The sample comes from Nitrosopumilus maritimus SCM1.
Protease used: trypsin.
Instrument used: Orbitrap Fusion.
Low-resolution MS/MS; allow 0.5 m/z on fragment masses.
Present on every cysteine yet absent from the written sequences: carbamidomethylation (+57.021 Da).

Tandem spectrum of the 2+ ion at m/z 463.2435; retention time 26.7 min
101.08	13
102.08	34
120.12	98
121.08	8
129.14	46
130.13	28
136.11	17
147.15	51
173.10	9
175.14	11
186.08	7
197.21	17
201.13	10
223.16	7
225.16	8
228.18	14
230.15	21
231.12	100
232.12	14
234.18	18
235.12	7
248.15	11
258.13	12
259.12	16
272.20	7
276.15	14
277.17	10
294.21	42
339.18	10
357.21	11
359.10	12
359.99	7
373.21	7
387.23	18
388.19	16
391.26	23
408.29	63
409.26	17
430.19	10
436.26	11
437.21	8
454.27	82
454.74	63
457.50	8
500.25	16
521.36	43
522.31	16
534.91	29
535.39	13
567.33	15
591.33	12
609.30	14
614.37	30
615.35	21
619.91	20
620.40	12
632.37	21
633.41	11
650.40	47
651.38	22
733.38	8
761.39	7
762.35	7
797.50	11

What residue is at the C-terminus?
Lysine, written K.

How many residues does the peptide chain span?
It contains 7 residues.

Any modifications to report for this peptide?
Nope.

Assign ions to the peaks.
101.08: a1
120.12: imm. F
129.14: y1-H2O
147.15: y1
248.15: a2
258.13: b2-H2O
259.12: b2-NH3
276.15: b2
294.21: y2
387.23: b3-H2O
391.26: y3-NH3
408.29: y3
409.26: y3 M+1
454.27: p-H2O^2
500.25: b4-H2O
521.36: y4
522.31: y4 M+1
614.37: b5-H2O
632.37: b5
650.40: y5
651.38: y5 M+1
761.39: b6-H2O
762.35: b6-NH3
797.50: y6

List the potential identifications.
QFEINFK
Probability correct: 99%